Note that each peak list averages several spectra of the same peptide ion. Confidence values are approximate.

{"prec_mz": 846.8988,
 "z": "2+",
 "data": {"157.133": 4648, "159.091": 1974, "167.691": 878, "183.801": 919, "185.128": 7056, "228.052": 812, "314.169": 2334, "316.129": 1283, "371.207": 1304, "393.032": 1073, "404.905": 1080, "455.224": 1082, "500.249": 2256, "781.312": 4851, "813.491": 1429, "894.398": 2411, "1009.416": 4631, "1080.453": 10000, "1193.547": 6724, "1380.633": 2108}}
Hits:
1. ALEWLADIW[Oxidation]WDDK[Oxidation] (low, 50%)
2. ALEWLADIWW[Oxidation]DDK[Oxidation] (low, 50%)
Same sequence; the site is what is uncertain.
Annotated peaks (top candidate): 781.312 y5, 894.398 y6, 1009.416 y7, 1080.453 y8, 1193.547 y9, 185.128 b2, 314.169 b3, 500.249 b4, 157.133 a2, 316.129 EW internal, 371.207 WLA internal, 159.091 W immonium

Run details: These are HCD spectra.